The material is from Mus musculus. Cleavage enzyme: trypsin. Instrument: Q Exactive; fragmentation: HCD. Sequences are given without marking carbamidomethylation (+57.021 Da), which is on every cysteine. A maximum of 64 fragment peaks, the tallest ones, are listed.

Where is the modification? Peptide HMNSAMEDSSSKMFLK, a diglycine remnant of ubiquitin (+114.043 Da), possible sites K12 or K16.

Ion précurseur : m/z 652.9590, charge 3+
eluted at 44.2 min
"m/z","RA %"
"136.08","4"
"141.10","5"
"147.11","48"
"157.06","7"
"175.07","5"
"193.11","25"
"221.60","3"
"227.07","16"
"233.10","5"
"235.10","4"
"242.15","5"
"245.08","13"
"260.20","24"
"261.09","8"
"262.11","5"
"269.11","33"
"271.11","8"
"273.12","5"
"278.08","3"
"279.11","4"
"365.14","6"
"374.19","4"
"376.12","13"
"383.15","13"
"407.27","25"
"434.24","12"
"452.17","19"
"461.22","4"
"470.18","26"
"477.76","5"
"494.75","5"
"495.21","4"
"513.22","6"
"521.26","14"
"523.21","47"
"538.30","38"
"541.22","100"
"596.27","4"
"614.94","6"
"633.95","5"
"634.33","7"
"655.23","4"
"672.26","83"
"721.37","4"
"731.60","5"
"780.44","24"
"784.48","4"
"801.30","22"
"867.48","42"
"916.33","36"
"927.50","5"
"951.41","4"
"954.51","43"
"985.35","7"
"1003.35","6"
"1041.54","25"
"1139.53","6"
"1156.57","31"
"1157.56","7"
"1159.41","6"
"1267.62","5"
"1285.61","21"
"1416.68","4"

The modified residue is K12: HMNSAMEDSSSK(+114.04)MFLK. The modification must be on K12, not on K16, to fit y1 at 147.11, y3 at 407.27 and y4 at 538.30.

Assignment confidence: 0.99
Ions assigned:
147.11,y1
157.06,internal SS-H2O
175.07,internal SS
227.07,internal ED-H2O
233.10,internal ME-CO
245.08,internal ED
260.20,y2
261.09,internal ME
262.11,b5-H2O++
269.11,b2
271.11,b5++
273.12,internal NSA
279.11,internal MF
365.14,b3-H2O
374.19,internal K(+114.04)M
376.12,internal MED
383.15,b3
407.27,y3
434.24,y6++
452.17,b4-H2O
461.22,internal SK(+114.04)M
470.18,b4
477.76,y7++
513.22,a5
523.21,b5-H2O
538.30,y4
541.22,b5
655.23,b6-NH3
672.26,b6
780.44,y5
801.30,b7
867.48,y6
916.33,b8
954.51,y7
985.35,b9-H2O
1003.35,b9
1041.54,y8
1139.53,y9-NH3
1156.57,y9
1159.41,b11-H2O
1285.61,y10